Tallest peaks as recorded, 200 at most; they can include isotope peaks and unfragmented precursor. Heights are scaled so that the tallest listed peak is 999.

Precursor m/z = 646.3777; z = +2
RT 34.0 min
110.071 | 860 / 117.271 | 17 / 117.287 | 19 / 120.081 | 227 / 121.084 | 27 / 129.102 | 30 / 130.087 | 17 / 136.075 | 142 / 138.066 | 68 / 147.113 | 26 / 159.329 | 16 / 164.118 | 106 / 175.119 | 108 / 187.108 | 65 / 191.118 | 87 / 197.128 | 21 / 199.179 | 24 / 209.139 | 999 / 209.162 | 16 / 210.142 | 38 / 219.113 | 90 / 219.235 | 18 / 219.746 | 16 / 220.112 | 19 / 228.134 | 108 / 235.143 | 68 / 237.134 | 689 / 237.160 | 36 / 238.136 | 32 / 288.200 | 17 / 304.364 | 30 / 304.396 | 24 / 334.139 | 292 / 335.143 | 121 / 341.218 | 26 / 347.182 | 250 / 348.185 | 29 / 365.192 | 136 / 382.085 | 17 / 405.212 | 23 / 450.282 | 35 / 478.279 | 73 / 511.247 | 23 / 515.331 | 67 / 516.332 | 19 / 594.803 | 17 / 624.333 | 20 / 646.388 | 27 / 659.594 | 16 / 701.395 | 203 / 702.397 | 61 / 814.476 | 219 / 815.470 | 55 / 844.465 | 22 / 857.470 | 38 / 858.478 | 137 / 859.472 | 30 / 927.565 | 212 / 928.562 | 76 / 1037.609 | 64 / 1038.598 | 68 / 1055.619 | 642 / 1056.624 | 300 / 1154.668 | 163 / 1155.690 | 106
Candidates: {"HVQLIGEINLR": "60%", "HVQIIGEINLR": "40%"}
The sequence fits with Ile and with Leu.
Neutral mass: 1290.741 Da
Peak annotations, assuming the first:
- 175.119: y1
- 288.200: y2
- 515.331: y4
- 701.395: y6
- 814.476: y7
- 927.565: y8
- 1055.619: y9
- 1154.668: y10
- 237.134: b2
- 365.192: b3
- 478.279: b4
- 1037.609: y9-H2O
- 1038.598: y9-NH3
- 347.182: b3-H2O
- 209.139: a2
- 450.282: a4
- 228.134: int VQ
- 341.218: int VQL
- 110.071: H immonium
- 210.142: a2 13C
- 238.136: b2 13C
- 348.185: b3-H2O 13C
- 516.332: y4 13C
- 702.397: y6 13C
- 928.562: y8 13C
- 1056.624: y9 13C

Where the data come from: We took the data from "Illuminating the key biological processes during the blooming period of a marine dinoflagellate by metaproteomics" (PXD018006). The sample was obtained from Prorocentrum donghaiense. Experimental condition: material: cells (field phytoplankton); setting: coastal sea, dinoflagellate bloom area; extract: tryptic peptides, high-pH reversed-phase fraction. The sample was digested using trypsin. Data were collected with HCD fragmentation on Q Exactive HF.